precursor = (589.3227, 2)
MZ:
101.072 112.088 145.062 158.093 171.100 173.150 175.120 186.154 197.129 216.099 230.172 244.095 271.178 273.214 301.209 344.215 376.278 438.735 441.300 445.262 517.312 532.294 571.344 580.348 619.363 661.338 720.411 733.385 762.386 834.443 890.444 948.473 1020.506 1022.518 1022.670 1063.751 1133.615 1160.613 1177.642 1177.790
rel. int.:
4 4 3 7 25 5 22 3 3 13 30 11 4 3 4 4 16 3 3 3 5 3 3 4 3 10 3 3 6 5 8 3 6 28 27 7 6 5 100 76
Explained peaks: 175.120 (y1 +R); 517.312 (y4 +TQI); 733.385 (y6 +SE); 834.443 (y7 +T); 344.215 (b1 +(+229.16)-N); 445.262 (b2 +T); 532.294 (b3 +S); 661.338 (b4 +E); 762.386 (b5 +T); 890.444 (b6 +Q); 158.093 (y1-NH3); 271.178 (y2-NH3); 1177.642 (precursor); 101.072 (imm(Q)); 112.088 (imm(R-NH3)); 230.172 (cleaved tag)
Potential peptides:
#1 (+229.16)-NTSETQIR - secure, 99%
PTMs: a TMT 6/10/11-plex tag on the N-terminus; Precursor mass error: +0.6 ppm; Species: Cupriavidus necator; Precursor neutral mass: 1176.631 Da; Residues the ladder does not order: none

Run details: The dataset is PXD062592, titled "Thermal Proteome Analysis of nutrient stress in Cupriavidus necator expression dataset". The sample was prepared from Cupriavidus necator H16. Enzyme: trypsin. Acquisition was done on Q Exactive. Fragments with a clear isotope pattern were recalculated as singly charged ions.